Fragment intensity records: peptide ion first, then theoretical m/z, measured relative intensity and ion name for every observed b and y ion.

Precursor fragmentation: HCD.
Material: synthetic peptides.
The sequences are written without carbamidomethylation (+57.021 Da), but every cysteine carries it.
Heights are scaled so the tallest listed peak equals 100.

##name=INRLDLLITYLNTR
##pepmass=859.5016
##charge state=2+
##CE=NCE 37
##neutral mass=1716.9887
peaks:
175.12 <65.3> (y1)
228.13 <32.0> (b2)
276.17 <22.1> (y2)
384.24 <33.0> (b3)
390.21 <12.8> (y3)
612.35 <97.1> (b5)
666.36 <16.5> (y5)
767.40 <48.5> (y6)
838.51 <46.7> (b7)
880.49 <49.0> (y7)
993.57 <38.5> (y8)
1052.65 <23.8> (b9)
1106.66 <100.0> (y9)
1215.71 <19.2> (b10)
1221.68 <27.8> (y10)
1334.77 <35.9> (y11)
1442.84 <15.7> (b12)
END

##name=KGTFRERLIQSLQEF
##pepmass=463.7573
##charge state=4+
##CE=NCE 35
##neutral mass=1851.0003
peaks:
166.09 <100.0> (y1)
295.13 <1.1> (y2)
410.58 <9.4> (b10³⁺)
434.24 <15.1> (b4)
439.59 <24.7> (b11³⁺)
477.28 <2.8> (b12³⁺)
519.97 <1.3> (b13³⁺)
551.33 <4.0> (b9²⁺)
615.36 <14.2> (b10²⁺)
658.88 <53.8> (b11²⁺)
715.42 <46.4> (b12²⁺)
779.45 <25.1> (b13²⁺)
END

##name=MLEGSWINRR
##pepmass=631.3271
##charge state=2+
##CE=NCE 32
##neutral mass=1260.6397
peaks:
175.12 <48.2> (y1)
245.13 <46.9> (b2)
374.17 <13.7> (b3)
444.74 <100.0> (y7²⁺)
509.26 <21.5> (y8²⁺)
565.81 <19.9> (y9²⁺)
744.43 <6.2> (y5)
888.48 <11.1> (y7)
1017.52 <11.0> (y8)
1087.54 <14.7> (b9)
END